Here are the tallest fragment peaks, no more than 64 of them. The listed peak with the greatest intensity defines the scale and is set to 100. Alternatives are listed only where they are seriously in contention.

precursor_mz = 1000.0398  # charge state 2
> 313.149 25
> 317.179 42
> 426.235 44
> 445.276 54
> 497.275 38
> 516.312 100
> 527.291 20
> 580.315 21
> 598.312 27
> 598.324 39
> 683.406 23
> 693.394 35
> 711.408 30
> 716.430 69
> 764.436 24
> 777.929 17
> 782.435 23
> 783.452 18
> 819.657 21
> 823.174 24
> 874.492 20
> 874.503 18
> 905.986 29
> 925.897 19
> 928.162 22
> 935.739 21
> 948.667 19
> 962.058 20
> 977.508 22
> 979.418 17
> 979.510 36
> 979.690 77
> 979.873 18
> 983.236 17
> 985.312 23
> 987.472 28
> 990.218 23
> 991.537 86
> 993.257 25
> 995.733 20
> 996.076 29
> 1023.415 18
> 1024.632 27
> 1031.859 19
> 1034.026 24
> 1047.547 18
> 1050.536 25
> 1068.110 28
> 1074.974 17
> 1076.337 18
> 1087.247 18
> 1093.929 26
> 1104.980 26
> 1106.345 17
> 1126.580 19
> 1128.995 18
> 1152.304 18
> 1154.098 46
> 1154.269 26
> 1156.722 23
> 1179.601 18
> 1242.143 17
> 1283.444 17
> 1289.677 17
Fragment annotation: 516.312 y5 | 991.537 prec-17^2+ | 716.430 y7 | 445.276 y4 | 426.235 b4 | 317.179 y3 | 598.324 b6 | 497.275 b5 | 693.394 b7-18 | 711.408 b7 | 905.986 b18^2+ | 313.149 b3 | 764.436 b8-18 | 683.406 a7 | 782.435 b8 | 580.315 b6-18 | 874.503 y9
Likeliest peptide: SPQLATLADEVSASLAKQGL
ID confidence: high
Other possibilities: none in contention
Modifications: none; Theoretical neutral mass: 1998.0633 Da; Share of listed intensity explained: 39%; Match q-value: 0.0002; Protein: Microtubule-associated protein tau (Mapt, P10637); Residues: 714-733; Precursor neutral mass: 1998.065 Da

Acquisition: Source organism: Mus musculus. There was no protease digestion in this experiment. The measurements were made on timsTOF HT.